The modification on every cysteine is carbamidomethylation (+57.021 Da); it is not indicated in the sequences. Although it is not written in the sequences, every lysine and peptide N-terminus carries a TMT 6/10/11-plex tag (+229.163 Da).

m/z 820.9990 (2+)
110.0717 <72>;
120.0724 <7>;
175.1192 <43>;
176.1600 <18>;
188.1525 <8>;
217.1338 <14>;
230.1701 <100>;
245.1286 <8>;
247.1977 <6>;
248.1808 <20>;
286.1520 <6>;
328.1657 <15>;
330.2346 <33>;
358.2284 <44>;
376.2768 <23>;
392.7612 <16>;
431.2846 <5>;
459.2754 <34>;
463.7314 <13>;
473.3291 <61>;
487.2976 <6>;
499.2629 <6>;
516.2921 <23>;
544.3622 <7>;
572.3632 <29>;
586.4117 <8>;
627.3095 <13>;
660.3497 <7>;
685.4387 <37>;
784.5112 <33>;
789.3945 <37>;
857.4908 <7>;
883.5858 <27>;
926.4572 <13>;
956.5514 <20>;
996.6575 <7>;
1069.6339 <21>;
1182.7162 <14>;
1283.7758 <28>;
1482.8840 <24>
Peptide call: QTIIVVLENVQR - 0.99
Modified residues: only the fixed ones
Molecular formula: C70[13C]4H130N19[15N]O21
Precursor error: +0.6 ppm
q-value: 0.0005
Protein match: Apolipoprotein B-100 (APOB, P04114)
Species: Homo sapiens
Neutral mass: 1639.983 Da
Residues the ladder does not order: N9-Q11
Fragment assignments:
* 230.1701 = cleaved tag
* 358.2284 = b1
* 175.1192 = y1
* 685.4387 = b4
* 459.2754 = b2
* 330.2346 = a1
* 784.5112 = b5
* 572.3632 = b3
* 1283.7758 = y11
* 883.5858 = b6
* 516.2921 = y4
* 1069.6339 = y9
* 956.5514 = y8
* 1182.7162 = y10
* 627.3095 = y5-H2O
* 857.4908 = y7
* 544.3622 = a3
* 996.6575 = b7
* 499.2629 = y4-NH3
* 286.1520 = y2-NH3
* 431.2846 = a2

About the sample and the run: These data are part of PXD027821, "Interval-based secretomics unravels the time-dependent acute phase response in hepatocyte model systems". Taxonomy: Homo sapiens. The study measures time-resolved protein secretion of the hepatocyte cell lines HepG2 and HepaRG after acute-phase stimulation with IL1b or IL6, using short serum-free collection windows over several days. It also tests ADAM and matrix metalloprotease inhibitors, such as TAPI-0, for their effect on cell surface shedding. Samples were multiplexed with TMT labels. The protease used was trypsin. MS instrument: Q Exactive.